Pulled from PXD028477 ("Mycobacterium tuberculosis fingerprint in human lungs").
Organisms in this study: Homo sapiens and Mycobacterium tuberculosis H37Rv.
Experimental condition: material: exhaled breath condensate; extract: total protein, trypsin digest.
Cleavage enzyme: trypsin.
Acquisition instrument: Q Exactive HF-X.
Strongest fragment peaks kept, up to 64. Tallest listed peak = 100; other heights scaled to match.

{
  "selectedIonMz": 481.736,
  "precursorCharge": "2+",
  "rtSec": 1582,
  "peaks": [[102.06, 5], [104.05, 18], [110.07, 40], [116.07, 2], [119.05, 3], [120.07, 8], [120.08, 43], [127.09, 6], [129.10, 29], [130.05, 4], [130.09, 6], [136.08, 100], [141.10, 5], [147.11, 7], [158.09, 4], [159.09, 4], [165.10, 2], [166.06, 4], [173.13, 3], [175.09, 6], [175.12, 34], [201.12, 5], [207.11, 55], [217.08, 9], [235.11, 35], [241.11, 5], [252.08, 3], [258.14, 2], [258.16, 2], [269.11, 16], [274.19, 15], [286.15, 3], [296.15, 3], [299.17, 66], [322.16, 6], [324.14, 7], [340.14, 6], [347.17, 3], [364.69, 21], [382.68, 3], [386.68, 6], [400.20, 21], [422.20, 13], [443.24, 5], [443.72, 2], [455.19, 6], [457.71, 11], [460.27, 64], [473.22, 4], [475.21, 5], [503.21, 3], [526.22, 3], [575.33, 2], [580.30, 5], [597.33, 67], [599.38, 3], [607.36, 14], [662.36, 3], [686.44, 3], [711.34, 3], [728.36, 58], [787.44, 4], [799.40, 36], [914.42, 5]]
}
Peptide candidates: {"YAMHWVR": "high, 99%"}
PTMs: none; Molecular formula: C45H63N13O9S; Calculated monoisotopic mass: 961.4592 Da; Explained intensity: 76%; Backbone bonds with an ion: 6 of 6; Order taken from the database: none
Identified fragments:
175.12  y1
274.19  y2
460.27  y3
597.33  y4
299.17  y4++
728.36  y5
364.69  y5++
799.40  y6
400.20  y6++
235.11  b2
503.21  b4
158.09  y1-NH3
443.24  y3-NH3
580.30  y4-NH3
711.34  y5-NH3
207.11  a2
475.21  a4
473.22  precursor-NH3++
241.11  internal MH-CO
258.16  internal WV-CO
269.11  internal MH
286.15  internal WV
296.15  internal HW-CO
324.14  internal HW
340.14  internal AMH
455.19  internal MHW
526.22  internal AMHW
104.05  immonium M
110.07  immonium H
136.08  immonium Y
159.09  immonium W